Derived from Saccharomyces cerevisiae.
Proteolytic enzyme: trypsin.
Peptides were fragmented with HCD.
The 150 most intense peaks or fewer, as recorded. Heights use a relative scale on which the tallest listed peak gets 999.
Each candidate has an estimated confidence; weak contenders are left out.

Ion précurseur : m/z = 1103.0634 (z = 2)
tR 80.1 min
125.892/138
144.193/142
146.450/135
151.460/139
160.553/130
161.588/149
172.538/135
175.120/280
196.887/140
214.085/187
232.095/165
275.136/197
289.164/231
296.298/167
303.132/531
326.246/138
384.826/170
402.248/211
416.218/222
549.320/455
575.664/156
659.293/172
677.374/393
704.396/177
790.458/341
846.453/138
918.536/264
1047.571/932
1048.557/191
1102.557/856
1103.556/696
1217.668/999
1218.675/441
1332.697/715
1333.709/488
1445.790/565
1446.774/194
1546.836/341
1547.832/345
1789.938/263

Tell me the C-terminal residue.
R = arginine.

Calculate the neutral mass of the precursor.
Taking the proton mass 1.00728 off the m/z and then multiplying by 2 gives 2204.112 Da.

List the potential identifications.
SSGAINETLN[Deamidated]GIEQLQFINR (almost certain, 99%)

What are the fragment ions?
175.12 y1; 289.16 y2; 402.25 y3; 549.32 y4; 677.37 y5; 790.46 y6; 918.54 y7; 1047.57 y8; 1217.67 y10; 1332.70 y11; 1445.79 y12; 1546.84 y13; 1789.94 y15; 232.10 b3; 303.13 b4; 416.22 b5; 659.29 b7; 214.09 b3-H2O; 275.14 a4; 1218.68 y10+i; 1333.71 y11+i; 1547.83 y13+i

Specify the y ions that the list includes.
y1, y2, y3, y4, y5, y6, y7, y8, y10, y11, y12, y13 and y15.

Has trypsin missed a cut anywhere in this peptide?
No missed sites.